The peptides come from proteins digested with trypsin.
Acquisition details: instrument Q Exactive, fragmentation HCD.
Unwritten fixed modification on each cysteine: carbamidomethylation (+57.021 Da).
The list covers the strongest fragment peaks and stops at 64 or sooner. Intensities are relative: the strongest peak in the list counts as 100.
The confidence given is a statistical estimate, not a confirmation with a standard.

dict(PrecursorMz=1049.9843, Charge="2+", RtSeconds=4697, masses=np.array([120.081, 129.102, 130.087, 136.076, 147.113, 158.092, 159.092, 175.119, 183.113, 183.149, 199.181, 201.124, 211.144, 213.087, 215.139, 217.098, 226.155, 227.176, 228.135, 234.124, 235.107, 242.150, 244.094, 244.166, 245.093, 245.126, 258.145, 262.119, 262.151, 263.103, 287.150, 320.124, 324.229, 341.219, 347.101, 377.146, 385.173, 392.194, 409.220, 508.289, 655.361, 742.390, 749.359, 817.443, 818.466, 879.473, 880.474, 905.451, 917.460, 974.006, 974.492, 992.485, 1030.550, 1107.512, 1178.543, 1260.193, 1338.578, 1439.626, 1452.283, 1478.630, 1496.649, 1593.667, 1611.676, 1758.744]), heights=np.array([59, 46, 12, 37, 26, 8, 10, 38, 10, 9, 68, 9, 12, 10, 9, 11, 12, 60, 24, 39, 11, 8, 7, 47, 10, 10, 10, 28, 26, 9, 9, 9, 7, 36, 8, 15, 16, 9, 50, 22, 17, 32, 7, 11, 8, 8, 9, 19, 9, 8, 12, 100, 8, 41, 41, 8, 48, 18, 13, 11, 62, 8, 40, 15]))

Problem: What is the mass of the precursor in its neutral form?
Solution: A neutral mass of 2097.954 Da follows from (m/z − 1.00728) × 2.

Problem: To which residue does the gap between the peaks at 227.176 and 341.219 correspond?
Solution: With a residue mass of 114.043, asparagine (N) matches the gap of 114.043.

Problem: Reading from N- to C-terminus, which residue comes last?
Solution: R, arginine.

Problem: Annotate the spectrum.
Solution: y1 at 175.12 | y2 at 262.15 | y3 at 409.22 | y4 at 508.29 | y5 at 655.36 | y6 at 742.39 | y7 at 905.45 | y8 at 992.49 | y9 at 1107.51 | y10 at 1178.54 | y11 at 1338.58 | y12 at 1439.63 | y13 at 1496.65 | y14 at 1611.68 | y15 at 1758.74 | b2 at 227.18 | b3 at 341.22 | y1-NH3 at 158.09 | y2-NH3 at 245.13 | y3-NH3 at 392.19 | y13-H2O at 1478.63 | y14-H2O at 1593.67 | a2 at 199.18 | int SF-H2O at 217.10 | int LN at 228.14 | int NF-CO at 234.12 | int SF at 235.11 | int NF at 262.12 | int FD at 263.10 | int FDG at 320.12 | int CAD at 347.10 | int NFD at 377.15 | immonium F at 120.08 | immonium Y at 136.08

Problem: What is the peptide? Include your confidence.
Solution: LLNFDGTCADSYSFVFSR [99%]

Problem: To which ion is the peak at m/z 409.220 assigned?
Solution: That's y3 at m/z 409.220, in other words the last 3 residues (FSR), charge 1+.

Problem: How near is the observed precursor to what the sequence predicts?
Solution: Calculated m/z 1049.9806 implies an error of +3.6 ppm.